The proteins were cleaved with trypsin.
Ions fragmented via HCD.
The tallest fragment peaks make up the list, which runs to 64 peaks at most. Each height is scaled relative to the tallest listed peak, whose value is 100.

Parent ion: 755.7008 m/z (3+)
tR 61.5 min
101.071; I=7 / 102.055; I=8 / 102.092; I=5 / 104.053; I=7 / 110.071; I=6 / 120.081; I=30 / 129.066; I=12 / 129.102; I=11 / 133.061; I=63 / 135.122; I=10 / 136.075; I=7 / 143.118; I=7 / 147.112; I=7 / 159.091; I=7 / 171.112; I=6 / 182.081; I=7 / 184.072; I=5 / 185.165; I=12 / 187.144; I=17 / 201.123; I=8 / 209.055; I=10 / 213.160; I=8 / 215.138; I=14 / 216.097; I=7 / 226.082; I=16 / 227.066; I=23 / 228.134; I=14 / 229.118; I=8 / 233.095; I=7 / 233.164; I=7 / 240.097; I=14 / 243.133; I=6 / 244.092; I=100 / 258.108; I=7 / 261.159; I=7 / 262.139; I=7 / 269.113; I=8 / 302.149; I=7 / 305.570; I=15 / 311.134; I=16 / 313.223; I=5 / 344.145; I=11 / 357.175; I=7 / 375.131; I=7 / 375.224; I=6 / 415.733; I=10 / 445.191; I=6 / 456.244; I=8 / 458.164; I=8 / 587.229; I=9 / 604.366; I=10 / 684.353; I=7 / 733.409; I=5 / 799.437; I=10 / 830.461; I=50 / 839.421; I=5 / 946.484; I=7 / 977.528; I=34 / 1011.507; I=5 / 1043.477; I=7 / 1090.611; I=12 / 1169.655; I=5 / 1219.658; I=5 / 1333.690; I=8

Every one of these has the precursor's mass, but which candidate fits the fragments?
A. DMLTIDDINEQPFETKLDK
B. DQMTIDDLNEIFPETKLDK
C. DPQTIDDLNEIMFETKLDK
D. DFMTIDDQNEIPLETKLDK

B

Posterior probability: 99%
Ions assigned:
imm. Q 101.071
imm. E 102.055
imm. M 104.053
imm. F 120.081
y1-H2O 129.102
y1 147.112
int(TI-CO) 187.144
int(ID-CO) 201.123
int(TI) 215.138
a2 216.097
b2-H2O 226.082
b2-NH3 227.066
int(LN) 228.134
int(ID) 229.118
int(MT) 233.095
int(IF-CO) 233.164
int(EI) 243.133
b2 244.092
int(IF) 261.159
y2 262.139
int(IDD) 344.145
int(LNE) 357.175
b3 375.131
y3 375.224
y7^2 415.733
int(TIDD) 445.191
int(PETK) 456.244
y5 604.366
int(PETKLD) 684.353
y6 733.409
y7 830.461
y8 977.528
y17^2 1011.507
y9 1090.611
y10 1219.658
y11 1333.690